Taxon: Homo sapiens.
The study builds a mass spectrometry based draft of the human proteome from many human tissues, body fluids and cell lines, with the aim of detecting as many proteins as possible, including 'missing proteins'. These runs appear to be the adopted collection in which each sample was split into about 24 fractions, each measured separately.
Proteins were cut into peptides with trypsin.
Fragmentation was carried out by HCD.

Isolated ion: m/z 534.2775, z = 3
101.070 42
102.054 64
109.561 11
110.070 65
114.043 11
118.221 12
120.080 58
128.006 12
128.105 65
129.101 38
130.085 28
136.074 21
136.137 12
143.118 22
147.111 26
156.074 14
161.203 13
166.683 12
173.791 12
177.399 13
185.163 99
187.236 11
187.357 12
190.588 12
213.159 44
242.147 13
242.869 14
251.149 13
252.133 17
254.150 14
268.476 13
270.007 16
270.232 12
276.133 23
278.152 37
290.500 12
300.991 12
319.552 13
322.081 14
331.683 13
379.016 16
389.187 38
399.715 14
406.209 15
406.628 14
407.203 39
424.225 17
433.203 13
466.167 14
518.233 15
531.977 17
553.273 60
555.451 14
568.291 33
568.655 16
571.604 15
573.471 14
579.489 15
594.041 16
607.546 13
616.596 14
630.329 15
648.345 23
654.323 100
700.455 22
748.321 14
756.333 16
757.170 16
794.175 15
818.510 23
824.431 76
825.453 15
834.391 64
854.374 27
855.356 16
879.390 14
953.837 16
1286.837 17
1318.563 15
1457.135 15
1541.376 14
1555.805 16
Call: (ac)-LNHQLEGLTFQMK (99%)
Modifications: acetylation on the N-terminus | Theoretical neutral mass: 1599.8079 Da | Error: +1.7 ppm | Intensity explained: 46% | Bond coverage: 9 of 12 | Protein's organism: Homo sapiens | Precursor neutral mass: 1599.811 Da | Residues the ladder does not order: L1-H3, Q4-L5
What each peak is: 101.070 imm. Q, 102.054 imm. E, 110.070 imm. H, 120.080 imm. F, 128.105 a1, 129.101 y1-H2O, 130.085 y1-NH3, 147.111 y1, 242.147 a2, 252.133 b2-H2O, 278.152 y2, 389.187 b3-H2O, 406.209 y3, 407.203 b3, 518.233 b4-NH3, 553.273 y4, 630.329 b5-H2O, 648.345 b5, 654.323 y5, 824.431 y7, 834.391 b7